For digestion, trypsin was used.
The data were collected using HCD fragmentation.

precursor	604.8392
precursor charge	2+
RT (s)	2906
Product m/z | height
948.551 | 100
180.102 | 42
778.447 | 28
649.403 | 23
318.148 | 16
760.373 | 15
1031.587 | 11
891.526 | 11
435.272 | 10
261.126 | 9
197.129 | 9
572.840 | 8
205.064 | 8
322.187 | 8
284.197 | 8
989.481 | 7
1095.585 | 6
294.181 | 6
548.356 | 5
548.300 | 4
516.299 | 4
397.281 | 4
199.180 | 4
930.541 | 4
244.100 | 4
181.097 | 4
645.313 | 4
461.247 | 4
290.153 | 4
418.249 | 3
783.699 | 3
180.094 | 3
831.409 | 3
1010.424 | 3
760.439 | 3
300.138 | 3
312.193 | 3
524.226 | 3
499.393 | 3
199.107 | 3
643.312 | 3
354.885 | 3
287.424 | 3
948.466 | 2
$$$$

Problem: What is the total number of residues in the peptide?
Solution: The peptide has 10 residues.

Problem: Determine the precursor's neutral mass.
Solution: Neutral mass = 2 × (m/z − 1.00728) = 1207.664 Da.

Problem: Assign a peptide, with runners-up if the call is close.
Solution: IM(+15.99)GLETILFR (0.99)

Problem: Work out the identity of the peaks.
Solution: 322.187 [y2]; 435.272 [y3]; 548.356 [y4]; 649.403 [y5]; 778.447 [y6]; 891.526 [y7]; 948.551 [y8]; 1095.585 [y9]; 548.300 [y9^2]; 261.126 [b2]; 318.148 [b3]; 418.249 [y3-NH3]; 760.439 [y6-H2O]; 930.541 [y8-H2O]; 1031.587 [y9-CH4SO]; 516.299 [y9-CH4SO^2]; 197.129 [b2-CH4SO]; 300.138 [b3-H2O]; 643.312 [b6-H2O]; 290.153 [a3]; 572.840 [p-CH4SO^2]; 205.064 [internal M(+15.99)G]